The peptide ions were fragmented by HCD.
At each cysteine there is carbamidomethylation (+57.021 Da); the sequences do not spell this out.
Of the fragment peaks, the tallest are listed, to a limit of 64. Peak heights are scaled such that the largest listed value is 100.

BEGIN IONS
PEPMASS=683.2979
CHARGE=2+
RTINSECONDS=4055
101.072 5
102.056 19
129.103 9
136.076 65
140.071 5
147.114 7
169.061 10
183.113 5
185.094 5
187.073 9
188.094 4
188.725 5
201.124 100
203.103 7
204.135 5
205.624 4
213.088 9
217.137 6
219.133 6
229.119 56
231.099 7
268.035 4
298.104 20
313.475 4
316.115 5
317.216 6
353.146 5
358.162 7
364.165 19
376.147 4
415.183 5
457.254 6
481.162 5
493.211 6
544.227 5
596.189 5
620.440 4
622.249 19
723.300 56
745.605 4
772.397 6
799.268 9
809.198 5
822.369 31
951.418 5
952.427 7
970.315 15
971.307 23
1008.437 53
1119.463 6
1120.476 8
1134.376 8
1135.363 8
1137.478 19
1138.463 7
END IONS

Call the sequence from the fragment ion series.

The precursor's neutral mass is 1364.581 Da, given m/z 683.2979 and charge 2+.

y series, C-terminal end first, starting from the mass of water plus a proton (19.018):
y1 147.114: +128.096 = K
y2 204.135: +57.021 = G
y3 364.165: +160.030 = C(+57.02)
y4 493.211: +129.046 = E
y5 622.249: +129.038 = E
y6 723.300: +101.051 = T
y7 822.369: +99.069 = V
y8 951.418: +129.049 = E
y9 1008.437: +57.019 = G
y10 1137.478: +129.041 = E
Remainder from the last y ion to MH+: 228.11 = a mass that would fit D + L/I, or E + V, or M + P

b series, reading in from the N-terminus, initial value a proton (1.007):
b2 229.119: +228.112 = a mass that would fit D + L/I, or E + V, or M + P
b3 358.162: +129.043 = E
b4 415.183: +57.021 = G
b5 544.227: +129.044 = E

Reading, N- to C-terminus: [gap 228.112]EGEVTEECGK (unresolved stretches are given as masses).

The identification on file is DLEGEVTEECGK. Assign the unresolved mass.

DL weighs 228.111, for the gap of 228.112.
Peptide mass: 1364.577 Da (calculated).

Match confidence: 99%
Labelled peaks: 201.124 a2 | 229.119 b2 | 723.300 y6 | 1008.437 y9 | 822.369 y7 | 298.104 int(EGE-H2O) | 1137.478 y10 | 102.056 imm E | 364.165 y3 | 622.249 y5 | 169.061 int(EG-H2O) | 187.073 int(EG) | 129.103 y1-H2O | 213.088 int(TE-H2O) | 1120.476 y10-H2O M+1 | 147.114 y1 | 358.162 b3 | 203.103 int(TE-CO) | 231.099 int(TE) | 1119.463 y10-H2O | 493.211 y4 | 204.135 y2 | 415.183 b4 | 544.227 b5 | 951.418 y8 | 316.115 int(EGE) | 353.146 y6-H2O^2+